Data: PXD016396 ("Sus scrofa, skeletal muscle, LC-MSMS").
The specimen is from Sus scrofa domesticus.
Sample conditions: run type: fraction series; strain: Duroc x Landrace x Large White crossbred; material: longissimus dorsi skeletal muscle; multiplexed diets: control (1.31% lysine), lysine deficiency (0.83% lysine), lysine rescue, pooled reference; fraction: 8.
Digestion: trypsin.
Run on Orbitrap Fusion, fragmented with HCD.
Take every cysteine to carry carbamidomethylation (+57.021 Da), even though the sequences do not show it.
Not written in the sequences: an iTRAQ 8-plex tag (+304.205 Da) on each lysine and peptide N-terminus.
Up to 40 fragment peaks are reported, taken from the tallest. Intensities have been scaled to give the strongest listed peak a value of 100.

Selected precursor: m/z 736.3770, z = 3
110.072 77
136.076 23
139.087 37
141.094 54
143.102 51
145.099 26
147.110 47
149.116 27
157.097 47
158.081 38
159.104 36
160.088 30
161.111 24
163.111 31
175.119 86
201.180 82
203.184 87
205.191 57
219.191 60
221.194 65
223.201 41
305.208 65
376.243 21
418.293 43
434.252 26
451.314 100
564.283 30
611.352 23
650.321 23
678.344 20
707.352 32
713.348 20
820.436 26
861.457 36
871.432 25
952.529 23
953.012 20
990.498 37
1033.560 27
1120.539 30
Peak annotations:
* 451.314 = y1
* 611.352 = y2
* 871.432 = y4
* 434.252 = b1
* 650.321 = b3
* 707.352 = b4
* 820.436 = b5
* 1120.539 = b9-H2O
Putative peptide: ETN[Deamidated]GLSGSSVVMECK
Certainty: 0.98
Explained intensity: 17% | Cleavages seen: 7 of 14 | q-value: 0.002 | Protein match: Titin (A0A480SN35) | Location: 3157-3171 | Observed mass: 2206.109 Da | Order not shown by the fragments: T2-N3, S6-V11, M12-E13